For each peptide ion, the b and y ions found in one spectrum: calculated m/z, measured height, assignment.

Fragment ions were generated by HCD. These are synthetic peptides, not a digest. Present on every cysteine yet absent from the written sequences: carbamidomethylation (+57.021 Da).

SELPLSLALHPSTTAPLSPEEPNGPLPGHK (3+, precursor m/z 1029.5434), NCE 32
147.11 (27) [y1]
217.08 (973) [b2]
284.17 (61) [y2]
330.17 (153) [b3]
341.19 (31) [y3]
427.22 (97) [b4]
438.25 (712) [y4]
458.75 (82) [y9++]
523.27 (24) [y10++]
540.30 (22) [b5]
636.32 (411) [y12++]
648.38 (98) [y6]
679.84 (204) [y13++]
705.40 (210) [y7]
740.42 (19) [b7]
784.91 (166) [y15++]
811.46 (59) [b8]
819.45 (74) [y8]
820.43 (49) [y16++]
916.50 (999) [y9]
921.47 (33) [y18++]
924.54 (52) [b9]
1013.52 (117) [y20++]
1045.54 (183) [y10]
1061.60 (211) [b10]
1082.05 (67) [y21++]
1138.59 (34) [y22++]
1174.11 (64) [y23++]
1174.59 (195) [y11]
1230.65 (45) [y24++]
1271.64 (761) [y12]
1274.16 (99) [y25++]
1330.71 (33) [y26++]
1358.67 (274) [y13]
1379.23 (269) [y27++]
1447.78 (39) [b14]
1471.75 (48) [y14]
1518.82 (191) [b15]
1568.81 (260) [y15]
1639.84 (34) [y16]
1728.95 (49) [b17]
1740.89 (23) [y17]
1815.99 (71) [b18]
1841.94 (40) [y18]

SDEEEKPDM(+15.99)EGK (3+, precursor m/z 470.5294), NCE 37
147.11 (168) [y1]
203.07 (685) [b2]
204.13 (494) [y2]
333.18 (84) [y3]
346.65 (110) [y6++]
410.70 (65) [y7++]
480.21 (177) [y4]
595.24 (162) [y5]
604.26 (53) [y10++]
692.29 (999) [y6]
820.39 (162) [y7]
930.37 (50) [b8]

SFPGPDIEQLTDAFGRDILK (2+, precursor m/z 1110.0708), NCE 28
147.11 (12) [y1]
235.11 (21) [b2]
260.20 (20) [y2]
332.16 (3) [b3]
373.28 (29) [y3]
389.18 (4) [b4]
488.31 (10) [y4]
644.41 (4) [y5]
701.43 (36) [y6]
714.35 (11) [b7]
809.94 (34) [y14++]
843.39 (9) [b8]
848.50 (22) [y7]
915.98 (60) [y16++]
919.54 (110) [y8]
944.49 (17) [y17++]
971.45 (11) [b9]
980.48 (11) [b18++]
993.02 (999) [y18++]
1034.56 (22) [y9]
1037.02 (19) [b19++]
1084.53 (7) [b10]
1135.61 (40) [y10]
1248.69 (22) [y11]
1300.61 (16) [b12]
1376.75 (18) [y12]
1505.80 (24) [y13]
1618.88 (13) [y14]

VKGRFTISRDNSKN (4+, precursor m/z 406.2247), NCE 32
133.06 (893) [y1]
261.16 (122) [y2]
348.19 (102) [y3]
387.56 (142) [b10+++]
454.58 (45) [b12+++]
462.23 (381) [y4]
465.58 (464) [y12+++]
467.24 (999) [y8++]
508.27 (702) [y13+++]
580.83 (103) [b10++]
637.85 (68) [b11++]

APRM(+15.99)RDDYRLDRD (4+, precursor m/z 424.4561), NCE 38
134.04 (14) [y1]
169.10 (7) [b2]
290.15 (100) [y2]
314.67 (3) [b5++]
325.20 (10) [b3]
337.68 (14) [y5++]
372.18 (23) [b6++]
393.19 (8) [b9+++]
405.17 (61) [y3]
419.21 (999) [y6++]
429.70 (61) [b7++]
469.23 (5) [b11+++]
476.73 (50) [y7++]
509.58 (20) [y11+++]
518.26 (104) [y4]
534.24 (22) [y8++]

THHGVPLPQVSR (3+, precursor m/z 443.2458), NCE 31
175.12 (60) [y1]
188.59 (4) [b3++]
217.10 (7) [b4++]
239.11 (45) [b2]
262.15 (39) [y2]
266.63 (30) [b5++]
293.67 (347) [y5++]
315.16 (326) [b6++]
350.21 (4) [y6++]
361.22 (152) [y3]
371.70 (36) [b7++]
376.17 (53) [b3]
398.74 (7) [y7++]
420.23 (6) [b8++]
433.19 (76) [b4]
489.28 (205) [y4]
532.26 (382) [b5]
586.33 (999) [y5]
629.32 (20) [b6]
699.41 (26) [y6]
742.40 (67) [b7]
796.47 (50) [y7]
967.51 (3) [b9]

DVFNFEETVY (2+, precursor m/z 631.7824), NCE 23
182.08 (999) [y1]
215.10 (92) [b2]
281.15 (93) [y2]
382.20 (38) [y3]
623.28 (54) [b5]
881.37 (67) [b7]
982.42 (196) [b8]

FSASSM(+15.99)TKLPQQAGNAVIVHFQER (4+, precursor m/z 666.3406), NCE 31
175.12 (254) [y1]
235.11 (458) [b2]
304.16 (70) [y2]
358.68 (303) [y5++]
393.18 (71) [b4]
408.21 (234) [y6++]
432.22 (150) [y3]
464.75 (251) [y7++]
514.29 (203) [y8++]
549.81 (92) [y9++]
565.30 (313) [y15+++]
579.29 (655) [y4]
606.83 (106) [y10++]
635.34 (326) [y11++]
670.86 (302) [y12++]
679.37 (105) [y18+++]
716.35 (999) [y5]
728.38 (72) [y19+++]
734.89 (170) [y13++]
757.40 (111) [y20+++]
786.41 (212) [y21+++]
787.07 (99) [b22+++]
798.92 (54) [y14++]
810.08 (105) [y22+++]
815.42 (881) [y6]
818.39 (185) [b16++]
839.10 (74) [y23+++]
847.44 (714) [y15++]
856.39 (60) [b8]
903.98 (193) [y16++]
928.50 (970) [y7]
969.47 (184) [b9]
1027.57 (411) [y8]
1098.61 (192) [y9]
1212.65 (59) [y10]
1269.67 (192) [y11]
1340.71 (146) [y12]
1468.77 (68) [y13]

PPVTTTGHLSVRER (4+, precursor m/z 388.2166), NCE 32
175.12 (210) [y1]
195.11 (35) [b2]
294.18 (46) [b3]
299.51 (142) [y7+++]
318.51 (48) [y8+++]
323.69 (41) [y5++]
352.20 (38) [y9+++]
380.23 (200) [y6++]
395.23 (68) [b4]
448.76 (155) [y7++]
477.27 (314) [y8++]
484.94 (69) [y13+++]
527.79 (272) [y9++]
578.32 (327) [y10++]
628.84 (999) [y11++]
646.36 (42) [y5]
678.37 (382) [y12++]

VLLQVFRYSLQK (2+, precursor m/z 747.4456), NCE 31
147.11 (759) [y1]
213.16 (999) [b2]
275.17 (150) [y2]
326.24 (137) [b3]
388.26 (117) [y3]
454.30 (123) [b4]
584.83 (179) [y9++]
638.35 (191) [y5]
641.37 (823) [y10++]
697.91 (447) [y11++]
856.54 (160) [b7]
941.52 (580) [y7]
1040.59 (665) [y8]
1106.64 (125) [b9]
1168.65 (585) [y9]
1219.72 (254) [b10]
1281.73 (511) [y10]
1347.78 (151) [b11]

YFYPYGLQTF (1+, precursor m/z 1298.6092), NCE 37
166.09 (446) [y1]
267.13 (107) [y2]
311.14 (999) [b2]
395.19 (59) [y3]
474.20 (54) [b3]
571.26 (98) [b4]
825.41 (59) [y7]